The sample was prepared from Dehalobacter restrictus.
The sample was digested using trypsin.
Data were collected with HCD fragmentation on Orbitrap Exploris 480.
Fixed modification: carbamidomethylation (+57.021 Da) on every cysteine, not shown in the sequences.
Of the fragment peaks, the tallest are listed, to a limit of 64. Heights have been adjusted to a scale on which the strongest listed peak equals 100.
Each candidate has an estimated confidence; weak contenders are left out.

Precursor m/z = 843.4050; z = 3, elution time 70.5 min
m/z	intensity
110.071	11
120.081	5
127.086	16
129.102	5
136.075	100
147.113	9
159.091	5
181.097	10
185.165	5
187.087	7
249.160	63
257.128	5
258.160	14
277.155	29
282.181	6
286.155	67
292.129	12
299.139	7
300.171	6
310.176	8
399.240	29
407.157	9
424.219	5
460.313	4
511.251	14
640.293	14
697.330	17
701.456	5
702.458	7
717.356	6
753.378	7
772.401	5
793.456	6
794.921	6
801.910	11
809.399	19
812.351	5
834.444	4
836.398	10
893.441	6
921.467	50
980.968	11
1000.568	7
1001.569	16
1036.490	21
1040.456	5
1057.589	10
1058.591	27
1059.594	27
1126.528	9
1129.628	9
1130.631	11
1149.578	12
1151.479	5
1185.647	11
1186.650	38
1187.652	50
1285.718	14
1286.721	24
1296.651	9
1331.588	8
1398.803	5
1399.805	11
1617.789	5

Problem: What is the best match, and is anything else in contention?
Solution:
1) LYYQDLDPSHFLDPAIESNYK [almost certain]

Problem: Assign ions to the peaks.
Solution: 147.113 is y1, 310.176 is y2, 424.219 is y3, 511.251 is y4, 640.293 is y5, 753.378 is y6, 921.467 is y8, 1036.490 is y9, 1149.578 is y10, 1296.651 is y11, 717.356 is y12++, 1617.789 is y14, 809.399 is y14++, 980.968 is y17++, 1126.528 is y19++, 277.155 is b2, 129.102 is y1-H2O, 249.160 is a2, 282.181 is internal PAI, 292.129 is internal YQ, 407.157 is internal YQD, 697.330 is internal PSHFLD, 110.071 is Imm-H, 120.081 is Imm-F, 136.075 is Imm-Y
Looks chimeric with: VWLVGAGPSDAGLLTVK, charge 2, m/z 841.98; its peaks: 286.155 is b2, 399.240 is b3, 460.313 is y4, 701.456 is y7, 1000.568 is y10, 1057.589 is y11, 1185.647 is y13